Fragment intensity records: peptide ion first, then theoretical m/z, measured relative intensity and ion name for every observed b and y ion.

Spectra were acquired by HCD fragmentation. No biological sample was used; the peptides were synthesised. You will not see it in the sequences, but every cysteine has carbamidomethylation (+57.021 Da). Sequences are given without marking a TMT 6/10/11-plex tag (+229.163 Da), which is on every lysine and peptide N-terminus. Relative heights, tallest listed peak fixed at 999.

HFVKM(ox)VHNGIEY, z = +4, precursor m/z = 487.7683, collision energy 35
[
1. 762.929|20 <b9^2>
2. 677.397|50 <b7^2>
3. 613.366|20 <b3>
4. 608.867|230 <b6^2>
5. 589.664|50 <b11^3>
6. 559.333|180 <b5^2>
7. 546.650|70 <b10^3>
8. 514.298|70 <b2>
9. 508.955|999 <b9^3>
10. 489.948|509 <b8^3>
11. 485.816|160 <b4^2>
12. 451.934|210 <b7^3>
13. 406.247|60 <b6^3>
14. 373.225|140 <b5^3>
15. 367.229|120 <b1>
16. 324.213|70 <b4^3>
17. 311.124|10 <y2>
18. 307.187|10 <b3^2>
19. 257.652|20 <b2^2>
20. 184.118|10 <b1^2>
21. 182.081|689 <y1>
]

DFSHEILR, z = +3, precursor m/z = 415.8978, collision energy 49
[
1. 579.298|103 <b3>
2. 530.330|88 <y4>
3. 492.266|191 <b2>
4. 401.287|103 <y3>
5. 345.197|999 <b1>
6. 288.203|88 <y2>
7. 175.119|426 <y1>
]

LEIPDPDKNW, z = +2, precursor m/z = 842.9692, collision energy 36
[
1. 1342.684|40 <y9>
2. 1213.641|40 <y8>
3. 1100.557|280 <y7>
4. 1009.540|90 <b7>
5. 1003.505|30 <y6>
6. 888.478|819 <y5>
7. 797.461|490 <b5>
8. 791.425|30 <y4>
9. 740.924|50 <b9^2>
10. 683.903|30 <b8^2>
11. 682.434|20 <b4>
12. 676.398|320 <y3>
13. 585.381|380 <b3>
14. 472.297|999 <b2>
15. 444.742|10 <y5^2>
16. 343.254|200 <b1>
]